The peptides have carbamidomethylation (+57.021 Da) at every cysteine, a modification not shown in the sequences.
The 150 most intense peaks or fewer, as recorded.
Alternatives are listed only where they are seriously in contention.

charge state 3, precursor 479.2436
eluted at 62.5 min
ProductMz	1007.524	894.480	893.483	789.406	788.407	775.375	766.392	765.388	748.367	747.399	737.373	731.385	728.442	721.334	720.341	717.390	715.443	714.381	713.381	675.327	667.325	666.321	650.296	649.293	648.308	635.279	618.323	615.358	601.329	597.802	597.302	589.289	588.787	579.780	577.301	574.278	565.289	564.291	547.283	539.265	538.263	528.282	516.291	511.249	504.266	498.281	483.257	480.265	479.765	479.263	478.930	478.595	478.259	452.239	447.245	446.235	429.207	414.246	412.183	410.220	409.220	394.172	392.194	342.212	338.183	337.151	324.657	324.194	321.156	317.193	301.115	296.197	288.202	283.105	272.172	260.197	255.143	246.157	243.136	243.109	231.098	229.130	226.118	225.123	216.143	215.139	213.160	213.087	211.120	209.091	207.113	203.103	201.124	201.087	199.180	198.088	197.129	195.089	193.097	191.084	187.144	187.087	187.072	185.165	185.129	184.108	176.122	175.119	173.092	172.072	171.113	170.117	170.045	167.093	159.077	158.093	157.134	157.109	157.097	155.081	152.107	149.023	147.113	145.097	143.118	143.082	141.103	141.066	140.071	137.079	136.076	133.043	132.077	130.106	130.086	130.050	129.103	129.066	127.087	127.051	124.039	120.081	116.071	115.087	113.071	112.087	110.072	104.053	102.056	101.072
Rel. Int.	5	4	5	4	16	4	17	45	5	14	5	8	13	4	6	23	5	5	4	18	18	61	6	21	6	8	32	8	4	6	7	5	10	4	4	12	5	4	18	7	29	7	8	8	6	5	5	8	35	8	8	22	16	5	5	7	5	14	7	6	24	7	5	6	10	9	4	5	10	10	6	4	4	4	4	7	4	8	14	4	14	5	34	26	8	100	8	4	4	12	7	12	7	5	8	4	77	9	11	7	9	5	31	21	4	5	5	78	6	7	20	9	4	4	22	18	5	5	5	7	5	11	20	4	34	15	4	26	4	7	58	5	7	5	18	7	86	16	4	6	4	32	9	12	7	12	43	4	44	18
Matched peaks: 101.07 = immonium Q | 102.06 = a1 | 112.09 = immonium R-17 | 136.08 = immonium Y | 137.08 = immonium Y M+1 | 157.11 = y1-18 | 158.09 = y1-17 | 175.12 = y1 | 176.12 = y1 M+1 | 215.14 = a2 | 216.14 = a2 M+1 | 225.12 = b2-18 | 243.14 = b2 | 283.11 = internal-GEN-18 | 301.12 = internal-GEN | 321.16 = y2-17 | 324.66 = y5-18^2+ | 338.18 = y2 | 342.21 = internal-NKV | 392.19 = y3-17 | 409.22 = y3 | 410.22 = y3 M+1 | 429.21 = internal-GENK | 447.25 = y7^2+ | 504.27 = y8^2+ | 538.26 = y4 | 539.27 = y4 M+1 | 588.79 = y10-17^2+ | 589.29 = y10-17^2+ M+1 | 597.30 = y10^2+ | 597.80 = y10^2+ M+1 | 648.31 = y5-18 | 649.29 = y5-17 | 650.30 = y5-17 M+1 | 666.32 = y5 | 667.33 = y5 M+1 | 748.37 = y6-17 | 765.39 = y6 | 766.39 = y6 M+1 | 893.48 = y7 | 894.48 = y7 M+1 | 1007.52 = y8
Rank 1: ELGENKVQEAYR, probability 99%
Modifications: none | Elemental formula: C61H98N18O22 | Calculated monoisotopic mass: 1434.7103 Da | Explained intensity: 37% | Cleavages seen: 9 of 11 | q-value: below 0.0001 | Protein match: Pyridoxal phosphate homeostasis protein (L490_2686, A0ABR4RE33) | Position in protein: 74-85 | Species: Bordetella bronchiseptica | Precursor neutral mass: 1434.709 Da | Order not shown by the fragments: E1-L2, G3-E4

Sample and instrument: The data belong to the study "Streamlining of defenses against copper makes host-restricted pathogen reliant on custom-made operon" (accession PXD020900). Sample source (organism): Bordetella bronchiseptica. Conditions of this sample: material: cells; medium: Stainer-Scholte medium. The proteins were cleaved with trypsin. Measured on Q Exactive.